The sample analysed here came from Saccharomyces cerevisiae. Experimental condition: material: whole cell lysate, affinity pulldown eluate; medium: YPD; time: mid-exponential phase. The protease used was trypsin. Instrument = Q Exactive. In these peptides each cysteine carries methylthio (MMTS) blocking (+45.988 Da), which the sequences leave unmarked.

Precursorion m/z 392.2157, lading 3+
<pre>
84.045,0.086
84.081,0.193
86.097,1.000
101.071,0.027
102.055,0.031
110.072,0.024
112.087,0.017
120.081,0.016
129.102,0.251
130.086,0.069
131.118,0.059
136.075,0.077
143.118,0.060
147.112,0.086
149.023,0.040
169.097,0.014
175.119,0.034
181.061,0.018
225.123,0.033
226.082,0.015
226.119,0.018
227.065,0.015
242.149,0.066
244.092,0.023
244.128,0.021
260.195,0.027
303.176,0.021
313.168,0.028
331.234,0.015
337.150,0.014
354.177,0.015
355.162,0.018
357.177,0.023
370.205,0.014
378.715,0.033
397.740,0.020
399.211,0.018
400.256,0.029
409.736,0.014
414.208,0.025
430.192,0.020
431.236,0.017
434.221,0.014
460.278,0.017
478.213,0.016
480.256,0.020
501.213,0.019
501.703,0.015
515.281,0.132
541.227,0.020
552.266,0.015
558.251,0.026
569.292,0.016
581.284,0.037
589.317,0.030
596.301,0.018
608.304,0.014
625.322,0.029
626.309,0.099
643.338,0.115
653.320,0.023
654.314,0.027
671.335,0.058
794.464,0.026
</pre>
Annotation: y1 = 147.112 | y2 = 260.195 | y3 = 331.234 | y4 = 460.278 | y5 = 589.317 | y7²⁺ = 409.736 | b2 = 244.092 | b3 = 357.177 | y1-H2O = 129.102 | y1-NH3 = 130.086 | y9-NH3²⁺ = 515.281 | b2-H2O = 226.082 | b2-NH3 = 227.065 | b5-NH3 = 569.292 | a1 = 101.071 | immonium E-H2O = 84.045 | immonium K-NH3 = 84.081 | immonium L/I = 86.097 | immonium E = 102.055
Top hit: QDLTKEEAIK
Conf.: 99%
Molecular formula: C50H87N13O19
Calculated mass: 1173.6241 Da
Bonds covered: 7 of 9
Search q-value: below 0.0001
Measured neutral mass: 1173.625 Da